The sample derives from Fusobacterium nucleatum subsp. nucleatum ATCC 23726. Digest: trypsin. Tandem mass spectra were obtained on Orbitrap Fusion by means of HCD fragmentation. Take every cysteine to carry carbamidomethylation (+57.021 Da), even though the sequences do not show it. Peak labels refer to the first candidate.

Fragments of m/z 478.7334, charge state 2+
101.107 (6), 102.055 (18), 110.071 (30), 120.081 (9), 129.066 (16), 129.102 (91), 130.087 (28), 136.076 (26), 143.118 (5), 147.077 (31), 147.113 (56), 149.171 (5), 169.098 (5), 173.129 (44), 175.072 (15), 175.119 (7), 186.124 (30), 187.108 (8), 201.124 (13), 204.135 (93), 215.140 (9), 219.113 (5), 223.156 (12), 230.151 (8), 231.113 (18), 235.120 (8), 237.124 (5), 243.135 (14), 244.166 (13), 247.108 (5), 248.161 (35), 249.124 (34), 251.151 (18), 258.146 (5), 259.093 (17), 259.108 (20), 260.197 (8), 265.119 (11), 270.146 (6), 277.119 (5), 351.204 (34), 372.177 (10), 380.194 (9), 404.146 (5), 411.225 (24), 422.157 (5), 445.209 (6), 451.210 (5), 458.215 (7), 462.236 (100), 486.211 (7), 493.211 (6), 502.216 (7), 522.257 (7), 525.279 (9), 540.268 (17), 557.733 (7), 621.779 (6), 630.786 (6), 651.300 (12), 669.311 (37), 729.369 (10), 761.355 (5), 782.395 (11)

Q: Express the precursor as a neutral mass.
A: 955.452 Da, where the mass equals 2 times (m/z − 1.00728).

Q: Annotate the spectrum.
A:
147.113: y1 +K
248.161: y2 +T
411.225: y3 +Y
540.268: y4 +E
669.311: y5 +E
782.395: y6 +I
175.072: b2 +SS
129.102: y1-H2O
130.087: y1-NH3
230.151: y2-H2O
522.257: y4-H2O
651.300: y5-H2O
270.146: b3-H2O
147.077: a2
372.177: int. IEE
404.146: int. EEY-H2O
422.157: int. EEY
101.107: imm. K
102.055: imm. E
136.076: imm. Y

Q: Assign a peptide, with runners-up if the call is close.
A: SSIEEYTK
Conf.: 0.99

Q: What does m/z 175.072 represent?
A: Ion: b2. m/z: 175.072. Corresponds to the first 2 residues (SS), charge 1+.